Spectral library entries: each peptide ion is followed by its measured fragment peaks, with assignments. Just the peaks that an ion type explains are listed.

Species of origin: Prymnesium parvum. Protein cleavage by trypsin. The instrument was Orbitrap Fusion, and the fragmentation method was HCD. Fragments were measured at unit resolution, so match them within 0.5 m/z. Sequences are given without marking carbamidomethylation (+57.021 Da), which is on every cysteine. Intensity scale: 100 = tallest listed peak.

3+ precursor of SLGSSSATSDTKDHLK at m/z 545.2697
129.21 9 y1-H2O
147.15 13 y1
173.16 100 a2
199.16 11 y3^2
201.12 13 b2
230.17 3 a3
258.14 5 b3
260.16 5 y2
397.26 6 y3
512.26 5 y4
645.42 3 y12^2
717.38 3 y14^2
741.41 4 y6
943.52 4 y8
1044.54 4 y9
1115.58 2 y10
Match confidence: 99%

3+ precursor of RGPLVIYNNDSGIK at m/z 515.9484
129.11 10 a1 or y1-H2O
136.12 95 Imm-Y
147.12 18 y1
214.08 6 b2
260.16 6 y2
317.19 10 y3
374.20 4 y7^2
396.36 17 a4
404.22 17 y4
424.31 48 b4
495.37 51 a5
519.26 8 y5
523.34 100 b5
608.50 22 a6
633.30 14 y6
634.22 5 y6 13C
636.42 34 b6
730.36 9 y7-NH3
731.35 5 y7-NH3 13C
747.39 31 y7
748.21 11 y7 13C
893.38 5 y8-NH3
910.45 26 y8
1023.62 4 y9
Match confidence: 99%

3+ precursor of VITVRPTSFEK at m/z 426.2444
120.10 80 Imm-F
129.09 76 y1-H2O
147.10 87 y1
185.17 100 a2
213.21 17 b2
276.15 15 y2
375.22 13 b7-H2O^2
423.19 7 y3
532.76 51 y9^2
580.31 9 y10-H2O^2
589.34 12 y10^2
708.31 10 y6
Match confidence: 99%

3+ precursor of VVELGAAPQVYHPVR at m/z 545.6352
136.07 11 Imm-Y
157.08 12 y1-H2O
171.22 100 a2
175.14 36 y1
199.05 41 b2
274.06 9 y2
300.19 18 a3 or y7^3
328.18 15 b3
371.25 39 y3
498.27 45 b5 or y8^2
508.38 17 y4
533.93 13 y9^2
671.41 24 y5
770.49 16 y6
995.56 43 y8
1066.58 10 y9
Match confidence: 99%

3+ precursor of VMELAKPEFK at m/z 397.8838
120.12 33 Imm-F
129.10 100 y1-H2O
147.15 21 y1
203.16 41 a2
231.18 11 b2
294.19 49 y2
360.15 5 b3
416.69 5 y7^2
423.19 4 y3
472.26 8 y8-H2O^2
502.30 11 y4-H2O
520.32 76 y4
521.18 5 y4 13C
648.33 8 y5
719.45 17 y6
832.47 14 y7
961.60 4 y8
Match confidence: 99%